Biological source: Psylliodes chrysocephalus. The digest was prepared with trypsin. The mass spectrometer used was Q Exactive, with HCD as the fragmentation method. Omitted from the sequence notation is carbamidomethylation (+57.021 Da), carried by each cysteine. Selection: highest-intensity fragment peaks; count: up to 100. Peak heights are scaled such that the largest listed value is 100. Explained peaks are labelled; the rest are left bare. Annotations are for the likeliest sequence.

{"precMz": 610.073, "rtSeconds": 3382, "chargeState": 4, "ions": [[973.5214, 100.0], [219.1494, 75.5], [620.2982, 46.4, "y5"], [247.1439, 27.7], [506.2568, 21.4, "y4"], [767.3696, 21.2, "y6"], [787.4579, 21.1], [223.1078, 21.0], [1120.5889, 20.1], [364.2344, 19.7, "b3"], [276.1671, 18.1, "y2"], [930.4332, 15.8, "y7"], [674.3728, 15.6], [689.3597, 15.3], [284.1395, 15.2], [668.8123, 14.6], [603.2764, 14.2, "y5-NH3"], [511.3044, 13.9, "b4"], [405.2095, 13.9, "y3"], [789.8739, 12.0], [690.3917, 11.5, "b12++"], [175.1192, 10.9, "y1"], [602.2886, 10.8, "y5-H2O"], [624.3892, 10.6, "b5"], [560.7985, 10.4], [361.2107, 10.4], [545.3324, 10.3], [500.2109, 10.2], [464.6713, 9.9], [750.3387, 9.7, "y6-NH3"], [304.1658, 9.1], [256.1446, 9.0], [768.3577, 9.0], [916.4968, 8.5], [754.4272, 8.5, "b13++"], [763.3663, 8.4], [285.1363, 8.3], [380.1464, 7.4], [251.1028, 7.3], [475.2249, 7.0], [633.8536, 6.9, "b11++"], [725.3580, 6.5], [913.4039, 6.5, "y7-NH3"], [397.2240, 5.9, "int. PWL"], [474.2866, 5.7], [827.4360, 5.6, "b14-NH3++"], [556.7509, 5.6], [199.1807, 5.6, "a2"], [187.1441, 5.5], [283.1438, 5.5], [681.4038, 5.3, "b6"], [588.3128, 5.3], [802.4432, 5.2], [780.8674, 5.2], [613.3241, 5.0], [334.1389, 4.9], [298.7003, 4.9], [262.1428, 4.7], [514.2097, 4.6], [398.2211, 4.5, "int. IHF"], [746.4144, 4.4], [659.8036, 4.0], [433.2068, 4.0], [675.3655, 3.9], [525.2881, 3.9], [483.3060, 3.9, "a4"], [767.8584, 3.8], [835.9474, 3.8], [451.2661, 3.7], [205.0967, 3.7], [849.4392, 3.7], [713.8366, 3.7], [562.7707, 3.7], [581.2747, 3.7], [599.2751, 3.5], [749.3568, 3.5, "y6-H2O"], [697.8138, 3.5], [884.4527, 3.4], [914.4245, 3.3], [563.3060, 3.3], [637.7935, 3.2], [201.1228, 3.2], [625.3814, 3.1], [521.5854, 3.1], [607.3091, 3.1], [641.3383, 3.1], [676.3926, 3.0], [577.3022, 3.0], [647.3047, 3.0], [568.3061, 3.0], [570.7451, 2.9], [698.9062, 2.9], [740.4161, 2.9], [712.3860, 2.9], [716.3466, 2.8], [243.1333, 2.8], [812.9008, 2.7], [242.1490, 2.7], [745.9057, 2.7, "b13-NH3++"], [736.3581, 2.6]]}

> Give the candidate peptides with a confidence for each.
#1 IIHFIGSSKPWLQYFNTETR (0.99)
Further peaks fit a co-eluting peptide: VFGELEAIVDK [z=2] - b2 = 247.1439, b3 = 304.1658, y3 = 361.2107, b4 = 433.2068, y5 = 545.3324, y6 = 674.3728, y7 = 787.4579, y8 = 916.4968, y9 = 973.5214, y10 = 1120.5889